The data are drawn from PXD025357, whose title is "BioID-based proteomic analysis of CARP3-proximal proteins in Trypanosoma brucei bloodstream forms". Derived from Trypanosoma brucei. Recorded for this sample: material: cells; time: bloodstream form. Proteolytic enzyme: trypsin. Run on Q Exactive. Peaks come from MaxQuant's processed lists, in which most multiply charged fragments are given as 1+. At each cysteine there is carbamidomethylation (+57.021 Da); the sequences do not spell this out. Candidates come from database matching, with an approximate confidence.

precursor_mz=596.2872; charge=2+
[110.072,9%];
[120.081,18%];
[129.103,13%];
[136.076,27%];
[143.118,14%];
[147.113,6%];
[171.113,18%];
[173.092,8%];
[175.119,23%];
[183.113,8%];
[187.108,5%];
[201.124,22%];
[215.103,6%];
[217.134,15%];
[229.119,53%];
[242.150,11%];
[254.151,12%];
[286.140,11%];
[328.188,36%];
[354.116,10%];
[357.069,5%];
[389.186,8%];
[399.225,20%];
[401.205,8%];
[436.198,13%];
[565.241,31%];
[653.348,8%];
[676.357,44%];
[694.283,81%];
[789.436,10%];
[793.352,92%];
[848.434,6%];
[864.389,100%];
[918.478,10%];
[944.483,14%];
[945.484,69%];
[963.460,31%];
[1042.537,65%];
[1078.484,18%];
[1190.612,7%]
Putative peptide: LDVAVEECTR (prob. 99%)
Calculated mass: 1190.5601 Da | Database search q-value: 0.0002 | Residues whose order the peaks leave open: C8-T9
Explained peaks: 143.118 -> internal-VA-CO, 171.113 -> internal-VA, 175.119 -> y1, 187.108 -> internal-DV-CO, 201.124 -> a2, 215.103 -> internal-DV, 229.119 -> b2, 286.140 -> internal-DVA, 328.188 -> b3, 399.225 -> b4, 436.198 -> y3, 565.241 -> y4, 694.283 -> y5, 793.352 -> y6, 864.389 -> y7, 963.460 -> y8, 1078.484 -> y9